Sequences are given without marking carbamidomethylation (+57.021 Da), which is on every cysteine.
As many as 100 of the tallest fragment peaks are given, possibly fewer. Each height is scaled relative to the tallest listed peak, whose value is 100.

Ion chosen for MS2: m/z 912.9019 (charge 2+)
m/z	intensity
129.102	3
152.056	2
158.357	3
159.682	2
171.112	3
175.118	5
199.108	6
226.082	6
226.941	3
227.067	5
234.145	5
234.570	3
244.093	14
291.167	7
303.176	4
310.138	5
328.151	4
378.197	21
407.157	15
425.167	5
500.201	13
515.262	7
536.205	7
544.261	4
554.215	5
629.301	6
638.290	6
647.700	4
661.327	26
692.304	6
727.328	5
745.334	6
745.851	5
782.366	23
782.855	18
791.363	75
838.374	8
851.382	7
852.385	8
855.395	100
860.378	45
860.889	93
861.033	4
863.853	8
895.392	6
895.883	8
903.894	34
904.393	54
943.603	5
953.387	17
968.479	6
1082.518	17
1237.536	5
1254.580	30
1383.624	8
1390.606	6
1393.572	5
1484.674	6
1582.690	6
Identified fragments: [(234.145, "y2 +SK"), (291.167, "y3 +G"), (378.197, "y4 +S"), (515.262, "y5 +H"), (629.301, "y6 +N"), (855.395, "y8 +PE"), (968.479, "y9 +L"), (1082.518, "y10 +N"), (1254.580, "y12 +GD"), (1383.624, "y13 +E"), (692.304, "y13++"), (1484.674, "y14 +T"), (791.363, "y15++ +P"), (244.093, "b2 +QD"), (129.102, "y1-H2O"), (838.374, "y8-NH3"), (1237.536, "y12-NH3"), (782.366, "y15-H2O++"), (782.855, "y15-NH3++"), (226.082, "b2-H2O"), (227.067, "b2-NH3"), (425.167, "b4-NH3"), (554.215, "b5-NH3"), (953.387, "b9-NH3"), (903.894, "p-H2O++"), (904.393, "p-NH3++"), (171.112, "internal PT-CO"), (199.108, "internal PT"), (310.138, "internal PTE-H2O"), (328.151, "internal PTE"), (500.201, "internal PTEGD")]
Sequences that fit: {"QDPTEGDNLPENHSGSK": 0.99}
Modifications: none | Chemical formula: C73H113N23O32 | Theoretical neutral mass: 1823.7922 Da | Intensity explained: 63% | Taxon: Homo sapiens

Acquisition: Species of origin: Homo sapiens. The sample: run type: fraction series; strain: Hep3B; material: cells; health: hepatocellular carcinoma; method: Q Exactive, data-dependent LC-MS/MS; fraction: fraction 13. Acquired with HCD fragmentation.